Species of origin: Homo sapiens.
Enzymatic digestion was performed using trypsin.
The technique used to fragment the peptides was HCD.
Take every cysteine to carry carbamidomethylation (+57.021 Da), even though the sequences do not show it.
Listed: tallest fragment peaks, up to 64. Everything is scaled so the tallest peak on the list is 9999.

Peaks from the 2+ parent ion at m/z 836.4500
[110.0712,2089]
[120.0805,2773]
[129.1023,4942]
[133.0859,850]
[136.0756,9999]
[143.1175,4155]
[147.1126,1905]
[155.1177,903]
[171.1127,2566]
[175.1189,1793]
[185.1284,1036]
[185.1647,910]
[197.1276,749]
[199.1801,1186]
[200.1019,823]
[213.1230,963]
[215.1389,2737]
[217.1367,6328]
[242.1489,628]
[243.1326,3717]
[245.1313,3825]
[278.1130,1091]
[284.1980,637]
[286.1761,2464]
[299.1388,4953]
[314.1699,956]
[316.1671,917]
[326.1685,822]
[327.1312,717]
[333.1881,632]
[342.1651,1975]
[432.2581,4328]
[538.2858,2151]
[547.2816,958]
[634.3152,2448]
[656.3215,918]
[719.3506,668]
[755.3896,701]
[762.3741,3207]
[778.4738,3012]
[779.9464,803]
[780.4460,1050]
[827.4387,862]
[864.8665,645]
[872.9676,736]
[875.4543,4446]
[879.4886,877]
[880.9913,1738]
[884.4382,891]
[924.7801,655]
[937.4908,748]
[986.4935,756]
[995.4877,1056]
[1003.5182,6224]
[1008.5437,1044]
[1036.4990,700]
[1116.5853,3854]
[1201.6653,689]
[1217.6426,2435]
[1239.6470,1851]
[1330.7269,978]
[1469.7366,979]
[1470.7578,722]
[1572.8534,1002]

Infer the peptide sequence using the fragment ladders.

The precursor appears at m/z 836.4500 with charge 2+; its neutral mass is 1670.885 Da.

From a start of water plus a proton (19.018), the y ions read from the C-terminal end:
y1 175.1189: +156.1011 = R
y? 432.2581: +257.1392 = perhaps E + K, or R + T (order unknown)
y? 547.2816: +115.0235 = D
y? 634.3152: +87.0336 = S
y? 762.3741: +128.0589 = Q
y? 875.4543: +113.0802 = L/I
y? 1003.5182: +128.0639 = Q
y? 1116.5853: +113.0671 = L/I
y? 1217.6426: +101.0573 = T
y? 1330.7269: +113.0843 = L/I
y? 1572.8534: +242.1265 = perhaps E + L/I, or K + N (order unknown)
From the final y ion to the whole peptide (MH+): 99.04 = G with the terminal +42.01

b ions in order from the N-terminus, measured from a proton (1.007):
b? 213.1230: +212.1157 = a gap (residues unknown)
b? 342.1651: +129.0421 = E

Joining the ladders at b 213.1230 and y 1572.8534: 113.08 = L/I

These steps get as far as [Acetyl]-GLELTLQLQSD{257.1392}R, leaving the gaps open. Any L could be I.

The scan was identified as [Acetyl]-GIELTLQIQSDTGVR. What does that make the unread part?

257.1392 = TGV (calculated 257.138)
Peptide mass: 1670.884 Da (calculated).

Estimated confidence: secure, 99%
Annotated peaks:
  175.1189 y1
  185.1284 a2
  213.1230 b2
  314.1699 a3
  342.1651 b3
  432.2581 y4
  538.2858 b5-H2O
  547.2816 y5
  634.3152 y6
  762.3741 y7
  827.4387 precursor-H2O++
  875.4543 y8
  986.4935 y9-NH3
  1003.5182 y9
  1116.5853 y10
  1217.6426 y11
  1330.7269 y12
  1572.8534 y14